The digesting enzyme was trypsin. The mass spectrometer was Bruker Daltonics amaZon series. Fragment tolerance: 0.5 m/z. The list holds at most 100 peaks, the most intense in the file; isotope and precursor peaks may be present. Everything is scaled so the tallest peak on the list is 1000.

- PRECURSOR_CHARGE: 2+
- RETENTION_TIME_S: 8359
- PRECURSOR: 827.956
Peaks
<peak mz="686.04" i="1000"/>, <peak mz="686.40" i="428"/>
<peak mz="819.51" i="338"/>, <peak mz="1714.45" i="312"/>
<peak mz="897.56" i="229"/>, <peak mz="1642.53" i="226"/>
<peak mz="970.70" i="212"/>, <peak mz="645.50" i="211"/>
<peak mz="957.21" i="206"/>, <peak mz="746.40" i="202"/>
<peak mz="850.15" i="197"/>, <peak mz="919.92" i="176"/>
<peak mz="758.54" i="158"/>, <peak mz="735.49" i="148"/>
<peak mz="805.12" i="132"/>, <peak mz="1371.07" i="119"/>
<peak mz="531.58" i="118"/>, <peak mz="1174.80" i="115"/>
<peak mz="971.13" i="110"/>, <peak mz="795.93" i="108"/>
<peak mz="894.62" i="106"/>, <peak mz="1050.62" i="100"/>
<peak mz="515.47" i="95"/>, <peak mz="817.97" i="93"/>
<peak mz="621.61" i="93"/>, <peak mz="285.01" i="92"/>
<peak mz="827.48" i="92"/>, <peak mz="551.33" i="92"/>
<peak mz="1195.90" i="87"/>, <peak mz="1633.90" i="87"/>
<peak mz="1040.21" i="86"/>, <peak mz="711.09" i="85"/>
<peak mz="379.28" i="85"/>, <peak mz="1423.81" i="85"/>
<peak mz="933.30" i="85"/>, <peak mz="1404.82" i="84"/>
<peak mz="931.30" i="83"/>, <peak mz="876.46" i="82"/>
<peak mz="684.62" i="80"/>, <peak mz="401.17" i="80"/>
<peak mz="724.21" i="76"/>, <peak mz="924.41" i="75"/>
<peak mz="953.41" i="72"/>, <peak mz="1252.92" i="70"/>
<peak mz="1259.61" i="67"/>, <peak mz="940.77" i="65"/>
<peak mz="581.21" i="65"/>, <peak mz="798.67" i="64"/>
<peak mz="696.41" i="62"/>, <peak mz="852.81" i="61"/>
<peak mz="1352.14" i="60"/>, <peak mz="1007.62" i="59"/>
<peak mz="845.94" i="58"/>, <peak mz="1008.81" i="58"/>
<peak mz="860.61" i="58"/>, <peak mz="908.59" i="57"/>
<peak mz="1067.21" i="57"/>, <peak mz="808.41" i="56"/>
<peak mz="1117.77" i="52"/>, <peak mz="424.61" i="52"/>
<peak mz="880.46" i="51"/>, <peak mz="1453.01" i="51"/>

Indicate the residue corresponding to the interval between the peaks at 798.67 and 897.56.
Delta = 98.89; match: valine (V) (residue mass 99.07).

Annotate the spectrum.
531.58 = y(5), 645.50 = y(6) +N, 758.54 = y(7) +L, 970.70 = y(9) +LV, 1117.77 = y(10) +F, 1174.80 = y(11) +G, 1371.07 = y(13) +PV, 686.04 = y(13) 2+, 735.49 = y(14) 2+ +V, 798.67 = b(8), 897.56 = b(9) +V, 1195.90 = b(12) +LNA, 1252.92 = b(13) +G

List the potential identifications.
GQVPVGFLVLNAGVER (prob. 0.99)

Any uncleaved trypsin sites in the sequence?
No.